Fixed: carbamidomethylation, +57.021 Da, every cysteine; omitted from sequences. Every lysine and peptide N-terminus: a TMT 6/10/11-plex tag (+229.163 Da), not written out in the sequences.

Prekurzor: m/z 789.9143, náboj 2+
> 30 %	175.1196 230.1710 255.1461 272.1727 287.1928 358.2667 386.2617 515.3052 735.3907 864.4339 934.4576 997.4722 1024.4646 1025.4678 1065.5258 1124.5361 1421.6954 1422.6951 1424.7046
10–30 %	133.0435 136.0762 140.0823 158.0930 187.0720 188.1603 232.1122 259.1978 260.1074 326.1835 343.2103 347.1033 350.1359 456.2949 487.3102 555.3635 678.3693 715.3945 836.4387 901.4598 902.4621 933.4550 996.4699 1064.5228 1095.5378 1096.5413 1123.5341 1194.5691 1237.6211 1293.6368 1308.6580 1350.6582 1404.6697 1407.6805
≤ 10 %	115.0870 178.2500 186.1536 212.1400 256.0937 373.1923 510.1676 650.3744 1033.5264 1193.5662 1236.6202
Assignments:
| m/z | ion |
|---|---|
| 175.1196 | y1 |
| 272.1727 | y2 |
| 343.2103 | y3 |
| 456.2949 | y4 |
| 555.3635 | y5 |
| 715.3945 | y6 |
| 901.4598 | y8 |
| 1064.5228 | y9 |
| 1193.5662 | y10 |
| 287.1928 | b1 |
| 386.2617 | b2 |
| 515.3052 | b3 |
| 678.3693 | b4 |
| 735.3907 | b5 |
| 864.4339 | b6 |
| 1024.4646 | b7 |
| 1123.5341 | b8 |
| 1236.6202 | b9 |
| 158.0930 | y1-NH3 |
| 255.1461 | y2-NH3 |
| 326.1835 | y3-NH3 |
| 259.1978 | a1 |
| 358.2667 | a2 |
| 487.3102 | a3 |
| 650.3744 | a4 |
| 836.4387 | a6 |
| 996.4699 | a7 |
| 1095.5378 | a8 |
| 187.0720 | GE internal |
| 232.1122 | CV-CO internal |
| 260.1074 | CV internal |
| 347.1033 | GEC internal |
| 350.1359 | EYG internal |
| 373.1923 | CVL internal |
| 510.1676 | YGEC internal |
| 133.0435 | imm. C(cam) |
| 136.0762 | imm. Y |
| 230.1710 | intact tag |
Suggested sequence: GVEYGECVLAPR
P(correct): 99%
Mods: only the fixed ones; Precursor mass error: +4.2 ppm; Share of listed intensity explained: 55%; From protein: PSP1 domain protein (Dhaf_0062, B8FY26); Precursor neutral mass: 1577.814 Da; Order not shown by the fragments: none

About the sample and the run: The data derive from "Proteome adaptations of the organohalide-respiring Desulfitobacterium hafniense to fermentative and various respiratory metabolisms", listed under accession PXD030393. The sample derives from Desulfitobacterium hafniense DCB-2. Protease: trypsin. The fragmentation method was HCD, and the measurements were made on Orbitrap Fusion Lumos.